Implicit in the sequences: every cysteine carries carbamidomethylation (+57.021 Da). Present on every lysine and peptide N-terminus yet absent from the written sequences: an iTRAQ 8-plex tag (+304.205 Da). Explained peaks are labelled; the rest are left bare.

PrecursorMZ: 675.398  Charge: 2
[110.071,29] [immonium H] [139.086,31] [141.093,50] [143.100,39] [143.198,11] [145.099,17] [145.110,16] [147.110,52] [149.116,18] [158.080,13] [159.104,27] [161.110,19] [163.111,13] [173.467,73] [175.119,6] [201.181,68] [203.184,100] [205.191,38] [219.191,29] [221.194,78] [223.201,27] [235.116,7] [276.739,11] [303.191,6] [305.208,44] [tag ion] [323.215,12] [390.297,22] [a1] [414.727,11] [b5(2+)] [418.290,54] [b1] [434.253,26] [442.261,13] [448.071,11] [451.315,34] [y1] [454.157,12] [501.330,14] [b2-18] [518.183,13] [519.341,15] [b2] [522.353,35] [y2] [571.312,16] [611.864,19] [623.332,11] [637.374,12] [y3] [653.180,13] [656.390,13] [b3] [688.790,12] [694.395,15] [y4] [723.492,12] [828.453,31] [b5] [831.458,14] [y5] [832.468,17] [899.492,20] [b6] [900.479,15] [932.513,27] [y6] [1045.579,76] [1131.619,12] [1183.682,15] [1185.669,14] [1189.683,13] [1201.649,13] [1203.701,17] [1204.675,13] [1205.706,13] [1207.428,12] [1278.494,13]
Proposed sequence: ITHGDAK
Probability: 0.99
Mods: only the fixed ones
Formula: C45[13C]14H100N16[15N]2O17
Measured neutral mass: 1348.781 Da
Termini: one end was not made by the enzyme
Order taken from the database: none

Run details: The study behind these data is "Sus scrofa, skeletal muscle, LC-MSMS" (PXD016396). The sample originates from Sus scrofa domesticus. Recorded for this sample: run type: fraction series; strain: Duroc x Landrace x Large White crossbred; material: longissimus dorsi skeletal muscle; multiplexed diets: control (1.31% lysine), lysine deficiency (0.83% lysine), lysine rescue, pooled reference; fraction: 8. Digestion of the proteins employed trypsin. Instrument = Orbitrap Fusion; fragmentation = HCD.